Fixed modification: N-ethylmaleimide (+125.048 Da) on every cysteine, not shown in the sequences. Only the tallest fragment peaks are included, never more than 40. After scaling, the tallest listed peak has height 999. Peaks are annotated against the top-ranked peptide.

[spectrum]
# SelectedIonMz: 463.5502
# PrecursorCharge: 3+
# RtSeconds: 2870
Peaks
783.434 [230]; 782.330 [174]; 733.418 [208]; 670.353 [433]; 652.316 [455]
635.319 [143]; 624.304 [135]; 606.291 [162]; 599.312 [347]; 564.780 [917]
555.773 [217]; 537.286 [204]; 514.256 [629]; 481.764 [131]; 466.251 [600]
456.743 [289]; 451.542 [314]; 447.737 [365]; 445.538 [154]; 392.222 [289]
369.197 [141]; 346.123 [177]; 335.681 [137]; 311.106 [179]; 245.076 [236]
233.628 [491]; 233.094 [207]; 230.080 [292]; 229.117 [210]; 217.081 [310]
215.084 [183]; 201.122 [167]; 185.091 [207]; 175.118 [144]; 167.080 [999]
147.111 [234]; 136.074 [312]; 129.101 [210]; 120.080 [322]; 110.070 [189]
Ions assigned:
m/z 147.111: y1 +K
m/z 599.312: y5
m/z 670.353: y6 +A
m/z 335.681: y6(2+)
m/z 783.434: y7 +L
m/z 392.222: y7(2+)
m/z 456.743: y8(2+) +E
m/z 514.256: y9(2+) +D
m/z 564.780: y10(2+) +T
m/z 129.101: y1-H2O
m/z 447.737: y8-H2O(2+)
m/z 555.773: y10-H2O(2+)
m/z 233.094: a2
m/z 346.123: internal TDE
m/z 110.070: H immonium
Interpretation: EMTDELAHDLSK
Confidence in the match: 99%
Elemental formula: C57H93N15O23S; Observed mass: 1387.629 Da
Looks chimeric with: YM(+15.99)ITVIDAPGHR, charge 3, m/z 463.57; its peaks: y1 175.118, b2 311.106, y3 369.197, y4 466.251, y5 537.286, b5 624.304, y6 652.316

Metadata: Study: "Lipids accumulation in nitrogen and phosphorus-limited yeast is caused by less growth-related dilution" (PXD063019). The study covers Yarrowia lipolytica and Rhodotorula toruloides. Sample conditions: strain: IFO0880; material: cells; method: label-free data-dependent acquisition, Orbitrap Fusion Lumos. For digestion, trypsin was used. Acquired with HCD fragmentation.